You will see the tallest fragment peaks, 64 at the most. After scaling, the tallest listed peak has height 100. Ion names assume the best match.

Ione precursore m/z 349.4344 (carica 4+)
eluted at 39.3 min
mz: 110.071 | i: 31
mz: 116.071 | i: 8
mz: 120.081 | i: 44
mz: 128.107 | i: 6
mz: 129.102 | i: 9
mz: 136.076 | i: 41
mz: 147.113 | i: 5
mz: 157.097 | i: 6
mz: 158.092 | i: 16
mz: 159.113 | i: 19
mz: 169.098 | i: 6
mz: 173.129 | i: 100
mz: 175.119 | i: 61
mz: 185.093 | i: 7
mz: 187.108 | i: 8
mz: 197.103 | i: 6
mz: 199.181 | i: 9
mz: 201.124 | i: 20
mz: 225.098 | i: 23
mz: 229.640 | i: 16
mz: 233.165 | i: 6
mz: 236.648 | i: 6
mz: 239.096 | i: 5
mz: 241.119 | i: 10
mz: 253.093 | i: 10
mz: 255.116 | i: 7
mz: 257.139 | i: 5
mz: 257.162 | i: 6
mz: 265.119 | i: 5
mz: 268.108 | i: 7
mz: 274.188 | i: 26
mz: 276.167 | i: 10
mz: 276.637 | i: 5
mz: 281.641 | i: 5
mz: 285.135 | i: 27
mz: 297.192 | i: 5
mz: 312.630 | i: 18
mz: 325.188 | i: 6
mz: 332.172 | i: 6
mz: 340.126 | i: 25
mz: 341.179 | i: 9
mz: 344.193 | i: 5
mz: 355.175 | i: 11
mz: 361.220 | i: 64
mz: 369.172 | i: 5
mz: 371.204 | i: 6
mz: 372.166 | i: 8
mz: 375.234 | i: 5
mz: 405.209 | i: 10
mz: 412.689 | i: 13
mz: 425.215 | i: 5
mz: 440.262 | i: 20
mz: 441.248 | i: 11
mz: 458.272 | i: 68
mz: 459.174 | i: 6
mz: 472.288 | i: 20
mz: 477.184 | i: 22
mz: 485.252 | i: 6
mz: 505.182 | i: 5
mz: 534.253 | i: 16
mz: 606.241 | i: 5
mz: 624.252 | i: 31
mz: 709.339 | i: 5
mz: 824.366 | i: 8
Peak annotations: y1 175.119, y2 274.188, y3 361.220, y4 458.272, y4 2+ 229.640, b2 201.124, b4 485.252, b6 709.339, b6 2+ 355.175, b7 824.366, b7 2+ 412.689, y1-NH3 158.092, y2-NH3 257.162, y3-NH3 344.193, y4-H2O 440.262, y4-NH3 441.248, a2 173.129, int PS-CO 157.097, int SV-CO 159.113, int SV-H2O 169.098, int PS 185.093, int SV 187.108, int HS-CO 197.103, int HS 225.098, int HD 253.093, int FH-CO 257.139, int FH 285.135, int SHD 340.126, int FHS 372.166, int HSHD 477.184, immonium H 110.071, immonium F 120.081
Peptide call: SLFHSHDIPSVR (confident)
Mods: none
Calculated mass: 1393.7102 Da
Precursor error: -1.3 ppm
Cleavages seen: 8 of 11
Organism: Toxoplasma gondii

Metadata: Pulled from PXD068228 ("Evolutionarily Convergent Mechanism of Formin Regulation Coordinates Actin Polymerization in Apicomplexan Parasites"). This sample is of Toxoplasma gondii ME49 origin. Conditions of this sample: strain: ME49; extract: in-gel tryptic digest. Digestion was done with trypsin. Spectra from Orbitrap Eclipse.